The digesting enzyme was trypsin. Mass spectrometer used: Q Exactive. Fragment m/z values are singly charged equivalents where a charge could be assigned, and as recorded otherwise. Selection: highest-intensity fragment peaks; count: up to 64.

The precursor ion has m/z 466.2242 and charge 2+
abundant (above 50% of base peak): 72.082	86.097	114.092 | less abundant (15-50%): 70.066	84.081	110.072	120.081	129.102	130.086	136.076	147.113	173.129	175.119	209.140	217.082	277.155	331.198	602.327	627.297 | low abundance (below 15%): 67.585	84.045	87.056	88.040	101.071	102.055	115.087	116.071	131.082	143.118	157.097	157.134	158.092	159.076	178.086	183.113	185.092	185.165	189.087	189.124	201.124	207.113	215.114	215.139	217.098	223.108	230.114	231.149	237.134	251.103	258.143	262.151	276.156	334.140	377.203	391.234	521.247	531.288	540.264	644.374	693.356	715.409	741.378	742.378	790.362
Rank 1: (ac)-VYSYTEK (99%)
PTMs: acetylation on the N-terminus; Precursor error: +0.4 ppm; Cleavages seen: 6 of 6; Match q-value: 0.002; Measured neutral mass: 930.434 Da
Annotated peaks: 72.082 = Imm-V; 114.092 = a1; 627.297 = y5; 129.102 = y1-18; 136.076 = Imm-Y; 84.081 = Imm-K-17; 277.155 = a2; 147.113 = y1; 130.086 = y1-17; 258.143 = y2-18; 377.203 = y3; 102.055 = Imm-E; 84.045 = Imm-E-18; 540.264 = y4; 790.362 = y6; 276.156 = y2